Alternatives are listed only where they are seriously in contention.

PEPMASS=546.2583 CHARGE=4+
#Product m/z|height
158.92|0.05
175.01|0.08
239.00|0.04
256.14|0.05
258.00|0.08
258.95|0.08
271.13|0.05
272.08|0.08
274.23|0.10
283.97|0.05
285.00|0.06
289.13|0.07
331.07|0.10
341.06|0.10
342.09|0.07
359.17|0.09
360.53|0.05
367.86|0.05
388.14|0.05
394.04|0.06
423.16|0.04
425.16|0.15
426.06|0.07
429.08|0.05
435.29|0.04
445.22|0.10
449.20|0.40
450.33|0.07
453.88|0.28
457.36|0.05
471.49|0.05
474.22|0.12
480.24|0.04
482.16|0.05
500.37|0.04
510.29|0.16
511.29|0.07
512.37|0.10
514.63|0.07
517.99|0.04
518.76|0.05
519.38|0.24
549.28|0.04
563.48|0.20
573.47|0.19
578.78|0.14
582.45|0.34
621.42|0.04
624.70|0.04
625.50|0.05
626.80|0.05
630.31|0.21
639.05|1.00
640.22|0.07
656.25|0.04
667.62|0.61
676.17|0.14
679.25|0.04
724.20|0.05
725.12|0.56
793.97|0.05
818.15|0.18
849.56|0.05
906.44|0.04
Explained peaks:
mz,ion
271.13,y_3-H2O+
289.13,y_3+
423.16,b_4+
425.16,y_7++
449.20,y_4+
450.33,y_4+ iso1
453.88,y_8++
510.29,y_9++
519.38,b_5-H2O+
573.47,b_10-H2O++
578.78,b_15+++
582.45,b_10++
639.05,b_11++
667.62,b_12++
725.12,b_13++
818.15,b_14++
906.44,y_8+
Putative IDs:
- HGLDNYRGYSLGN(+0.98)WVC(+57.02)AAK | strong, 95%
Modified residues: deamidation on N13 and carbamidomethylation on C16
Elemental formula: C96H140N28O29S
Error: -1.0 ppm
Matched intensity: 58%
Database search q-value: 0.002
Protein match: Lysozyme C (LYZ, P00698)
Species: Gallus gallus

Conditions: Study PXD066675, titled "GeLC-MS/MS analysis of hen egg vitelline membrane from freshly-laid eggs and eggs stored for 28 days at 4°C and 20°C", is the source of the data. The sample is from Gallus gallus. Sample conditions: strain: Lohmann Tradition laying hens; material: egg vitelline membrane; time: 28 days storage; treatment: storage at 20 °C. The proteins had been digested by trypsin. Spectrometer: LTQ Orbitrap Velos. Fragments were measured at unit resolution, so match them within 0.5 m/z.